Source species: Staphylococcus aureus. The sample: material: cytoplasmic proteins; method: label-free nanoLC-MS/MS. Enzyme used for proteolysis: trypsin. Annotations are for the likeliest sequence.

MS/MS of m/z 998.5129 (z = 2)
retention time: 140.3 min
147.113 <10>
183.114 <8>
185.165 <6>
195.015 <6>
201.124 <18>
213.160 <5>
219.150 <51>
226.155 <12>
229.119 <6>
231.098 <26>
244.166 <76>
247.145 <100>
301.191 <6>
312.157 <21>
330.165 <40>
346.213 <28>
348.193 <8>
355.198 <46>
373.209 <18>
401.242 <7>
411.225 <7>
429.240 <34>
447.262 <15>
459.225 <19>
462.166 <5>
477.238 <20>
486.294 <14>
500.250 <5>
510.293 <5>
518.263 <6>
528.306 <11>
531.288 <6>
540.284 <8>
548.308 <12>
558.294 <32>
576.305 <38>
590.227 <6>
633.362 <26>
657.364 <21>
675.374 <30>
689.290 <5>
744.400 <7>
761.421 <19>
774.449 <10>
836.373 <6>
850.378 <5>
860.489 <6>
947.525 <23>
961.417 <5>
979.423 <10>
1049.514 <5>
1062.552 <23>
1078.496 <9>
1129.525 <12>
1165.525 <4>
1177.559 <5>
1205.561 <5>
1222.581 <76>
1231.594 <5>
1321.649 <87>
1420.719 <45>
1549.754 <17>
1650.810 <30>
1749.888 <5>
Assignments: b2 (247.145), y11 (1321.649), y10 (1222.581), y2 (244.166), a2 (219.150), y3-H2O (355.198), y12 (1420.719), internal-VTE (330.165), b5 (576.305), b5-H2O (558.294), y14 (1650.810), b6 (675.374), b3 (346.213), y5 (633.362), internal-TE (231.098), y9 (1062.552), y8 (947.525), internal-VTE-H2O (312.157), b6-H2O (657.364), internal-FVTE (477.238), y6 (761.421), y3 (373.209), internal-VT (201.124), y13 (1549.754), b4 (447.262), y4 (486.294), a5 (548.308), y2-H2O (226.155), b7 (774.449), y1 (147.113), internal-VT-H2O (183.114), internal-FVT (348.193), y6-NH3 (744.400), y7 (860.489), internal-EV (229.119), internal-QFLE (518.263), internal-VC[Carbamidomethyl]DS (462.166), y15 (1749.888), y10-NH3 (1205.561)
Proposed peptide: VFVTEVVC[Carbamidomethyl]DSVQFLEPK [0.99]
Chemical formula: C91H142N20O28S
Calculated monoisotopic mass: 1995.0023 Da
Error: +4.5 ppm
Intensity explained: 84%
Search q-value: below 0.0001